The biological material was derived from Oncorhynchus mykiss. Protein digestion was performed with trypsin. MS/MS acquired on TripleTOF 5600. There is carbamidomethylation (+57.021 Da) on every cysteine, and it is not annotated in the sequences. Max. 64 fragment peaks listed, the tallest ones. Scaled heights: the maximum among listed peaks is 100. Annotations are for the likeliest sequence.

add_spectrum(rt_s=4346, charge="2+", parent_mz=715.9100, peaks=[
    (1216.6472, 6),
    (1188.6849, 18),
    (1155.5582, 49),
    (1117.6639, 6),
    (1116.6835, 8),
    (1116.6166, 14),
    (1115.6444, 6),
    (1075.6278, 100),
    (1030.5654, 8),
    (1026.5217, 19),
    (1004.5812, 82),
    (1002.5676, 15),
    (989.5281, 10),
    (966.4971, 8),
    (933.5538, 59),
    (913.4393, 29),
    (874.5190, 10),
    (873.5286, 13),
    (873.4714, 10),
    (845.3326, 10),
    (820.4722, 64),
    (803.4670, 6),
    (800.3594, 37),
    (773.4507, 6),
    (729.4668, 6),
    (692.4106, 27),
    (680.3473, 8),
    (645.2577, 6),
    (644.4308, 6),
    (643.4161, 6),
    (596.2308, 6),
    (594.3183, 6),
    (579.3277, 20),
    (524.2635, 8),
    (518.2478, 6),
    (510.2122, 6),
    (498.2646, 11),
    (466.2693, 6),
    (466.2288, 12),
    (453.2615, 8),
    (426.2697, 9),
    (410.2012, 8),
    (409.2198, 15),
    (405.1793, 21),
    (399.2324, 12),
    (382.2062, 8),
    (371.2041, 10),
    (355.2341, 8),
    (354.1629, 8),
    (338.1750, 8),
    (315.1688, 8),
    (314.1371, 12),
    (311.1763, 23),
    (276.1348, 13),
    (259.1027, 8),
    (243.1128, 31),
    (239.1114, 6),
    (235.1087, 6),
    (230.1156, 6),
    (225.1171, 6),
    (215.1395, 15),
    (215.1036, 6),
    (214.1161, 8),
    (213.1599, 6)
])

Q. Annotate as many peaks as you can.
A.
243.1128	b3
355.2341	int LQL
409.2198	b5-H2O
410.2012	b5-NH3
426.2697	int ALQL
498.2646	b6
579.3277	y4
594.3183	b7-NH3
692.4106	y5
820.4722	y6
933.5538	y7
1004.5812	y8
1075.6278	y9

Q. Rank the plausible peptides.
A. GNALAALQLIQYR, probability 0.99

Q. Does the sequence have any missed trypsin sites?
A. Missed sites: 0.

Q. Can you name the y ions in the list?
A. y4, y5, y6, y7, y8 and y9.

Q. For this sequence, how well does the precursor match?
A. The mass error is +0.9 ppm, as the calculated m/z is 715.9094.

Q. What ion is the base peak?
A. Identity of m/z 1075.6278: y9 - the last 9 residues (AALQLIQYR), charge 1+.